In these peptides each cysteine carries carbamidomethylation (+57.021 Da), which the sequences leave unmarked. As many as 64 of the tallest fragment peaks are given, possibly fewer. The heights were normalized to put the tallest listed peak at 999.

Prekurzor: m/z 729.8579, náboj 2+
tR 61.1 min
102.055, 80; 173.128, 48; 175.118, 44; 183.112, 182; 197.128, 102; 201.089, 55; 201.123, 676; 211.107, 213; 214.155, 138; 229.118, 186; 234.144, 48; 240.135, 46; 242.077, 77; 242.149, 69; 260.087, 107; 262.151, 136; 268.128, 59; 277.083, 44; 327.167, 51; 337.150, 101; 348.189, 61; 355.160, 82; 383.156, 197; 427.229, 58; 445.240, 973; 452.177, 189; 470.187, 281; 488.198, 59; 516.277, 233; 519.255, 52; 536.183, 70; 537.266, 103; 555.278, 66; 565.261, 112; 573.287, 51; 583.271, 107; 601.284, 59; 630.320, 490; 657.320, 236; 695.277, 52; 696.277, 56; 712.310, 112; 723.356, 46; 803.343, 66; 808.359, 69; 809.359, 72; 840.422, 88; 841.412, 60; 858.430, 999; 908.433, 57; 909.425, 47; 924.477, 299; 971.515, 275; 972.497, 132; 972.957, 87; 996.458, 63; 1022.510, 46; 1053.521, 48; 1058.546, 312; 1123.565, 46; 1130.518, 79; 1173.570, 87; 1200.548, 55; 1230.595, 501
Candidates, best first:
- EVGDSIEVNAPGGSK - 99%
Share of listed intensity explained: 67%
Backbone bonds with an ion: 10 of 14
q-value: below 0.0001
Precursor neutral mass: 1457.701 Da
Peak assignments:
234.14 y2
348.19 y4
445.24 y5
516.28 y6
630.32 y7
858.43 y9
971.52 y10
1058.55 y11
1173.57 y12
1230.60 y13
229.12 b2
488.20 b5
601.28 b6
427.23 y5-H2O
840.42 y9-H2O
841.41 y9-NH3
211.11 b2-H2O
268.13 b3-H2O
383.16 b4-H2O
470.19 b5-H2O
583.27 b6-H2O
712.31 b7-H2O
996.46 b10-H2O
102.06 a1
201.12 a2
573.29 a6
242.08 int GDS-H2O
260.09 int GDS
Apparently also in the isolation window: VCM(ox)EPGIPDPNSK, 2+, precursor 730.33. Ions: b4 536.18, y6 657.32, b7 803.34, y9 924.48, y10 1053.52, y11 1200.55

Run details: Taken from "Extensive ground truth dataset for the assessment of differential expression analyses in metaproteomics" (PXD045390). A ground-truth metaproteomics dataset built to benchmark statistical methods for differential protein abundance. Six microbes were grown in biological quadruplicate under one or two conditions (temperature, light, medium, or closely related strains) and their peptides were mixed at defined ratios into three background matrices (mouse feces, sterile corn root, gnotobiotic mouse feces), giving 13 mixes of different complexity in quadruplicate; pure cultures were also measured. Proteolytic enzyme: trypsin. Fragmentation: HCD; instrument: Orbitrap Exploris 480.